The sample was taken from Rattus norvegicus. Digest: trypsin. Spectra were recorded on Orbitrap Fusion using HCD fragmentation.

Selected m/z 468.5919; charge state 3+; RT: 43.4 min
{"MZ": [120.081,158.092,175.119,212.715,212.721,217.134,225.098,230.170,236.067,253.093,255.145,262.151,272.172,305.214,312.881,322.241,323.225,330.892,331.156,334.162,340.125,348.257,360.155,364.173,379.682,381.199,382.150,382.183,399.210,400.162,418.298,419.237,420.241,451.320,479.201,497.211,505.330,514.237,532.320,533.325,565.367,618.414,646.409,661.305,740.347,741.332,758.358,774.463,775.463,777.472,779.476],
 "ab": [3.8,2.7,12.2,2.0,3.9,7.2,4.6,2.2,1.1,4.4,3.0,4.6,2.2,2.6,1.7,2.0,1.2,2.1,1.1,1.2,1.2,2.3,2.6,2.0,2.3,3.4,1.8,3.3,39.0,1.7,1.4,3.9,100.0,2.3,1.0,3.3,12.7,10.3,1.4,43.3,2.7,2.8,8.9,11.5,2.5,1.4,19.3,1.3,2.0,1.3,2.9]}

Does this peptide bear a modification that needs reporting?
Yes, this peptide carries a TMTpro tag on the N-terminus.

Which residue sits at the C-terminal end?
Arginine [R].

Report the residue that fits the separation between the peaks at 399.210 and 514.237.
Gap of 115.027 observed, consistent with residue mass 115.027 for aspartate (D).

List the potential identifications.
(+304.21)-DILPFDHSR (high, 99%)

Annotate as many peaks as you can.
120.081 imm. F; 158.092 y(1)-NH3; 175.119 y(1); 225.098 int(HS); 253.093 int(DH); 262.151 y(2); 305.214 tag ion; 331.156 y(5)^2; 340.125 int(DHS); 360.155 int(PFD); 379.682 y(6)^2; 381.199 y(3)-H2O; 382.183 y(3)-NH3; 399.210 y(3); 400.162 int(FDH); 420.241 b(1); 497.211 y(4)-NH3; 505.330 a(2); 514.237 y(4); 533.325 b(2); 618.414 a(3); 646.409 b(3); 661.305 y(5); 740.347 y(6)-H2O; 741.332 y(6)-NH3; 758.358 y(6)